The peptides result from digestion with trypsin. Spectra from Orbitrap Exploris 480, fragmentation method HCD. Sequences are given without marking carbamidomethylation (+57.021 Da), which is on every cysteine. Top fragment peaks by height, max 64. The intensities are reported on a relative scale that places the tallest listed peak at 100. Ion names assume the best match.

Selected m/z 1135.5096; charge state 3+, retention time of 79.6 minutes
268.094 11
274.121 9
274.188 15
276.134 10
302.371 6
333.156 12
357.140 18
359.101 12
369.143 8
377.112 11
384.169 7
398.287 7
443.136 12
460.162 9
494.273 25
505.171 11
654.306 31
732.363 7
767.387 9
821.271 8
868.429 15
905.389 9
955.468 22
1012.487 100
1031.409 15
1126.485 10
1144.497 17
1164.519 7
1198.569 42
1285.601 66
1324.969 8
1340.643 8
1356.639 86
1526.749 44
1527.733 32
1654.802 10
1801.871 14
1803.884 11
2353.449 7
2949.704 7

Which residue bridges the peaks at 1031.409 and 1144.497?
The difference is 113.088, which corresponds to leucine or isoleucine (L/I), residue mass 113.084.

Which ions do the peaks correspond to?
274.188 [y2 +VR] | 494.273 [y4 +GY] | 654.306 [y5 +C] | 767.387 [y6 +L] | 868.429 [y7 +T] | 955.468 [y8 +S] | 1012.487 [y9 +G] | 1198.569 [y10 +W] | 1285.601 [y11 +S] | 1356.639 [y12 +A] | 1526.749 [y14 +GI] | 1654.802 [y15 +Q] | 1801.871 [y16 +F] | 377.112 [b3 +DTC] | 505.171 [b5 +AG] | 821.271 [b9] | 1031.409 [b11 +PL] | 1144.497 [b12 +I] | 1340.643 [y25-18^2+] | 359.101 [b3-18] | 1126.485 [b12-18] | 274.121 [int IC] | 276.134 [int QF] | 333.156 [int GQF] | 460.162 [int CNGQ]

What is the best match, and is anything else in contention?
DTCAGDSGGPLICNGQFQGIASWGSTLCGYVR
Chance of being right: 0.99

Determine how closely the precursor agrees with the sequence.
Calculation gives m/z 1135.5079, hence an error of +1.5 ppm.

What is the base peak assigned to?
The annotation at m/z 1012.487 is y9, which stands for the last 9 residues (GSTLCGYVR), charge 1+.

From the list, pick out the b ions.
b3, b5, b9, b11 and b12.

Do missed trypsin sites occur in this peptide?
No missed cleavages.